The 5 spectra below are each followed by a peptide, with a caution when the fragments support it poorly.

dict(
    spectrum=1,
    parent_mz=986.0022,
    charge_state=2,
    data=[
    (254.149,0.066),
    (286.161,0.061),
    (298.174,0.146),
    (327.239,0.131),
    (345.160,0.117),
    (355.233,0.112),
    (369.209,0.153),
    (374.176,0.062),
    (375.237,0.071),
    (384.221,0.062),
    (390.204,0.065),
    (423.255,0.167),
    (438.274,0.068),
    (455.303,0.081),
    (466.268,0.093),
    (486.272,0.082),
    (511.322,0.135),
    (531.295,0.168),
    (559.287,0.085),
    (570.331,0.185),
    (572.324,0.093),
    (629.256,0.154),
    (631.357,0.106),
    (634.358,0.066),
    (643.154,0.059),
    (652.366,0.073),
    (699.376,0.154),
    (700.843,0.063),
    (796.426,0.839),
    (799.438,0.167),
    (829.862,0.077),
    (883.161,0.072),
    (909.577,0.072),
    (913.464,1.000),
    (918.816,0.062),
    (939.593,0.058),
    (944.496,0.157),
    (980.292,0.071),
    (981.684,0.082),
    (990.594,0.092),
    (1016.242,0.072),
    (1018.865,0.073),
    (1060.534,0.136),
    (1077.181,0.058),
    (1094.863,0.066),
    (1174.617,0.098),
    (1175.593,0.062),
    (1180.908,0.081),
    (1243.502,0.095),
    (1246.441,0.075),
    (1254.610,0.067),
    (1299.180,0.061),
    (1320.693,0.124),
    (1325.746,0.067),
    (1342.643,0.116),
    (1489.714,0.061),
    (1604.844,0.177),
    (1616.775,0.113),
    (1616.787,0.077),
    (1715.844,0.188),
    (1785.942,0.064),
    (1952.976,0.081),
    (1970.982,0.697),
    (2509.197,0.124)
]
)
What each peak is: 570.33 -> y4, 699.38 -> y5, 796.43 -> y6, 1254.61 -> y10, 1616.78 -> y13, 1715.84 -> y14, 355.23 -> b4, 1175.59 -> b11, 466.27 -> b5-NH3, 327.24 -> a4, 374.18 -> internal FPE
ID: VGVVQFSN[Ammonia-loss]DVFPEFYLK
Confidence: 35%

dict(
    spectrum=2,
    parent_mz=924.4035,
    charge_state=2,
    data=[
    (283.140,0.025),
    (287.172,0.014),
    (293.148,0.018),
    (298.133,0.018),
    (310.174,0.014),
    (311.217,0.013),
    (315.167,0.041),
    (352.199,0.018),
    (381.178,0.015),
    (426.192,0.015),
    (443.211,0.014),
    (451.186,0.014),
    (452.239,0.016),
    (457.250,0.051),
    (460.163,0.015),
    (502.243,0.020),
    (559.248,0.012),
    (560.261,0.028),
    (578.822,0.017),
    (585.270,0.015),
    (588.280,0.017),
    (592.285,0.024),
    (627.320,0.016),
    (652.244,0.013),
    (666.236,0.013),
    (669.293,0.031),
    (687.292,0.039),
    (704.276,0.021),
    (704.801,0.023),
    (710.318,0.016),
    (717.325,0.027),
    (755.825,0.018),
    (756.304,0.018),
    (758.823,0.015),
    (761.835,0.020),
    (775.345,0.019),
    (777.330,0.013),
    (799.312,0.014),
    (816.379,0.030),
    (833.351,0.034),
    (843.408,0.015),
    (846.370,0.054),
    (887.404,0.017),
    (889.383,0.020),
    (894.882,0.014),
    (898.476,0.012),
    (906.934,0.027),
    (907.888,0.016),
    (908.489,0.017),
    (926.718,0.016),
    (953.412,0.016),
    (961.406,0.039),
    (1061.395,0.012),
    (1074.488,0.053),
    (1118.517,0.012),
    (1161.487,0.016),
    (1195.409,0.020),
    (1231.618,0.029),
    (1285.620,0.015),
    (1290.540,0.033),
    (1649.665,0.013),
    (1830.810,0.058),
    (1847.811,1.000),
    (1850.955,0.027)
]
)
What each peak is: 310.17 -> y2, 457.25 -> y3, 588.28 -> y4, 717.33 -> y5, 846.37 -> y6, 961.41 -> y7, 1074.49 -> y8, 1290.54 -> y10, 315.17 -> b3, 687.29 -> b6, 887.40 -> b8, 293.15 -> y2-NH3, 758.82 -> y12-NH3²⁺, 426.19 -> b4-NH3, 669.29 -> b6-H2O, 756.30 -> b7-H2O, 287.17 -> a3, 460.16 -> internal QN[Deamidated]ES
ID: AKDQN[Deamidated]ESLDEEMFYK
Confidence: 55%
Not ruled out: AKDQ[Deamidated]NESLDEEMFYK [40%]

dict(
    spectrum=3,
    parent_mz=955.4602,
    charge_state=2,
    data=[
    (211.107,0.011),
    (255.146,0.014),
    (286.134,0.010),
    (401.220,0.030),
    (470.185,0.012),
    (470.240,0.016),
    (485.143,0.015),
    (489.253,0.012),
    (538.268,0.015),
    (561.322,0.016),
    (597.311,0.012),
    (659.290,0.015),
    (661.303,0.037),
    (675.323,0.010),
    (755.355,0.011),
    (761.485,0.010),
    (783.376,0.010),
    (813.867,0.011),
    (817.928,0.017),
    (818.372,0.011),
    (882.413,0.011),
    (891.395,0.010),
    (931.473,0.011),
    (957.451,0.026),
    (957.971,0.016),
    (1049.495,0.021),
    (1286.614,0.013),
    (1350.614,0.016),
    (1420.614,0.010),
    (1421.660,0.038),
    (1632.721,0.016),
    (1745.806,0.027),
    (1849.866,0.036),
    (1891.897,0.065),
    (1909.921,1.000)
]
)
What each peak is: 561.32 -> y5, 755.36 -> y13²⁺, 401.22 -> b3, 783.38 -> b7, 1049.50 -> b9, 1420.61 -> b12, 882.41 -> b15²⁺, 470.24 -> b4-H2O, 1632.72 -> b14-H2O, 1745.81 -> b15-H2O, 1909.92 -> p
ID: [Delta:H(2)C(2)]-LNFSHGTHEYHAETIK
Confidence: 35%

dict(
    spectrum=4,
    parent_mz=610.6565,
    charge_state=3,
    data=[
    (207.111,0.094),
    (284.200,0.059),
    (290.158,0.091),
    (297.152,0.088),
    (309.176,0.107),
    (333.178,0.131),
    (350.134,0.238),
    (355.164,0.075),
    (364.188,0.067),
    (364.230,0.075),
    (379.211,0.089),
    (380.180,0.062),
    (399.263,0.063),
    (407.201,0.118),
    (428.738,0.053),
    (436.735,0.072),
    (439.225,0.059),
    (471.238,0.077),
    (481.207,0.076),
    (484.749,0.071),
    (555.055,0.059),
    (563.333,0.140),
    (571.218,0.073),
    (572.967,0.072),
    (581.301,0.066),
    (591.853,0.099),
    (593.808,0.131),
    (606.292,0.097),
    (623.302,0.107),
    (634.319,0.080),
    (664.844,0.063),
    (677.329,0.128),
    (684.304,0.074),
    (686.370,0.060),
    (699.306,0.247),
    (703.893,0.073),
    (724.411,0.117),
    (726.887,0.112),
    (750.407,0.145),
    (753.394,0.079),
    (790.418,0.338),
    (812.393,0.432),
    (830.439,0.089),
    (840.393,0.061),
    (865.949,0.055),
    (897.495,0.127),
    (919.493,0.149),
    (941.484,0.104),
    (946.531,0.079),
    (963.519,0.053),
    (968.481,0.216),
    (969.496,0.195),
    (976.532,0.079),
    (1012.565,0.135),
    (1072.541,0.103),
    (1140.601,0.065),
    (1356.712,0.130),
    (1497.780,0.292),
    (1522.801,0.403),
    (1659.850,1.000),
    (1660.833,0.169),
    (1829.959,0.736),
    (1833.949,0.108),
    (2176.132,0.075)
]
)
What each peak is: no assignments
ID: unassigned

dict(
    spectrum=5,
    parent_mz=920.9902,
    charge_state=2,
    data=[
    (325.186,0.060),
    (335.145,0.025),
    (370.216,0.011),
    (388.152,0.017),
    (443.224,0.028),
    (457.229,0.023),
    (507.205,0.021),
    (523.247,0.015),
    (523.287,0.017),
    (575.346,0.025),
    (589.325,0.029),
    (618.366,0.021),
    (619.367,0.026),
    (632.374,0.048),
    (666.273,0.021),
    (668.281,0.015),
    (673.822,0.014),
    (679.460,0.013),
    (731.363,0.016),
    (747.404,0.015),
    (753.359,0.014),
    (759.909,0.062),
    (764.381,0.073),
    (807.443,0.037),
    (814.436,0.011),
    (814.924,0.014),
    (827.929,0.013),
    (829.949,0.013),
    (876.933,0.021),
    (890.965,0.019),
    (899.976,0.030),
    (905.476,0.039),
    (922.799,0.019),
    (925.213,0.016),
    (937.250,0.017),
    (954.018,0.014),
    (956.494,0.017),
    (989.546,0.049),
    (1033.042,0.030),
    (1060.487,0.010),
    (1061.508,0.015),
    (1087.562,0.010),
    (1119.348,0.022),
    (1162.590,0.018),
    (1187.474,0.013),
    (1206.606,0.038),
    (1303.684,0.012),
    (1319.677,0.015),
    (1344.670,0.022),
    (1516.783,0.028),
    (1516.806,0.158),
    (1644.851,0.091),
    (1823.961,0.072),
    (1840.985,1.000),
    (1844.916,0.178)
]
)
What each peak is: 575.35 -> y5, 632.37 -> y6, 747.40 -> y7, 989.55 -> y9, 1516.81 -> y14, 1644.85 -> y15, 325.19 -> b3, 523.29 -> b5, 618.37 -> b6-H2O, 1840.99 -> p
ID: [Delta:H(2)C(2)]-VAQPTITDNKDGTVTVR
Confidence: 40%

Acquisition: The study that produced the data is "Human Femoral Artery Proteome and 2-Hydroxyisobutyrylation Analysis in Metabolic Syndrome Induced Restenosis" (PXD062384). The sample derives from Homo sapiens. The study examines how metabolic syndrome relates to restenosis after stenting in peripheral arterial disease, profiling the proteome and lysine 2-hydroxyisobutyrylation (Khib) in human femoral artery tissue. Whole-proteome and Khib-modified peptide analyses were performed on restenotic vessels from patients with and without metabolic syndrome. Proteolysis was carried out with trypsin. The mass spectrometer used for acquisition was timsTOF Pro. These are deconvoluted peaks, so an ion of higher charge, the precursor included, can appear at its 1+ m/z.